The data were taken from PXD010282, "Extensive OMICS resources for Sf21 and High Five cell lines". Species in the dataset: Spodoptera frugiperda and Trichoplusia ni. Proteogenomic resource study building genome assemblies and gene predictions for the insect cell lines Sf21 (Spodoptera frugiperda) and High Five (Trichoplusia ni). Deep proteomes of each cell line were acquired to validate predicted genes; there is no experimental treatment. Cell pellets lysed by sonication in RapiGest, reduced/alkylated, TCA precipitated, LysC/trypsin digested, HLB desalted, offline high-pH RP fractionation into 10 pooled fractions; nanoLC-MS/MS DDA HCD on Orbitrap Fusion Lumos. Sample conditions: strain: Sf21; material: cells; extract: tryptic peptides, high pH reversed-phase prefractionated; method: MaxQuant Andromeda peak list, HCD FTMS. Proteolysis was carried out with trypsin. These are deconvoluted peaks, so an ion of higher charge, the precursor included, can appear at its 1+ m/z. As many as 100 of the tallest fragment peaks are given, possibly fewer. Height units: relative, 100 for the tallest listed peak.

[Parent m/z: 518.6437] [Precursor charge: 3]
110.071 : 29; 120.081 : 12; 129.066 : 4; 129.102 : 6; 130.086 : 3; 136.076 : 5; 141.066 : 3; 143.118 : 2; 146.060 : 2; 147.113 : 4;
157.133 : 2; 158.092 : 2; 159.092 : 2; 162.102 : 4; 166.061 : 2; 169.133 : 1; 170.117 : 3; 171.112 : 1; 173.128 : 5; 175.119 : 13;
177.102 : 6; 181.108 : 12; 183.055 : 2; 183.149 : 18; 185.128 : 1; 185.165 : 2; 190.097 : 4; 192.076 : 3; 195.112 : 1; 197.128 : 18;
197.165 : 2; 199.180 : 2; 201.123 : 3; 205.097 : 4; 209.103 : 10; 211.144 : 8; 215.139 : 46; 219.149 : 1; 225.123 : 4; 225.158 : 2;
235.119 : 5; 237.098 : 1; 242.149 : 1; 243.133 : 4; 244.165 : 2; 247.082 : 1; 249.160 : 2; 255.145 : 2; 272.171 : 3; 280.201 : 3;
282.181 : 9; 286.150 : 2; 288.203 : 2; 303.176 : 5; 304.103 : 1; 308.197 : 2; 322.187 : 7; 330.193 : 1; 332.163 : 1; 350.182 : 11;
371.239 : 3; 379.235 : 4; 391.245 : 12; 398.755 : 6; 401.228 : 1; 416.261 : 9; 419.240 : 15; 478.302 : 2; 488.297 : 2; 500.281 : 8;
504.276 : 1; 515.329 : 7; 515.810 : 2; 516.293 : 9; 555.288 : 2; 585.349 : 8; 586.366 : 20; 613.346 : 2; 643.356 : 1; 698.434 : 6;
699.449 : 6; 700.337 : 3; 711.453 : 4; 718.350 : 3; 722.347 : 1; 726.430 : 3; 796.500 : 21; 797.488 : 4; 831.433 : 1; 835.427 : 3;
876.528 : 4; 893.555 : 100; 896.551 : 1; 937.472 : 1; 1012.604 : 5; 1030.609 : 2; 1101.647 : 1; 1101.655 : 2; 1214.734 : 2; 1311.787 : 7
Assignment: ELPIAHPPIAVLQR - 99%
Elemental formula: C72H120N20O18; Theoretical neutral mass: 1552.9089 Da; Matched intensity: 66%; Bond coverage: 12 of 13; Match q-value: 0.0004; Measured neutral mass: 1552.909 Da; Order taken from the database: E1-L2
Peak annotations: {"175.119": "y1 +R", "303.176": "y2 +Q", "416.261": "y3 +L", "515.329": "y4 +V", "586.366": "y5 +A", "699.449": "y6 +I", "796.500": "y7 +P", "398.755": "y7^2+", "893.555": "y8 +P", "1030.609": "y9 +H", "515.810": "y9^2+", "1101.655": "y10 +A", "1214.734": "y11 +I", "1311.787": "y12 +P", "243.133": "b2 +EL", "158.092": "y1-17", "286.150": "y2-17", "876.528": "y8-17", "225.123": "b2-18", "643.356": "b6-18", "215.139": "a2", "143.118": "int. AV-28", "157.133": "int. IA-28", "171.112": "int. AV", "181.108": "int. AH-28", "183.149": "int. LP-28", "185.128": "int. IA", "195.112": "int. PP", "209.103": "int. AH", "211.144": "int. LP", "235.119": "int. HP", "242.149": "int. LQ", "282.181": "int. PIA", "308.197": "int. PPI", "322.187": "int. IAH", "379.235": "int. PPIA", "419.240": "int. PIAH", "478.302": "int. PPIAV", "516.293": "int. PIAHP", "613.346": "int. PIAHPP", "110.071": "H immonium"}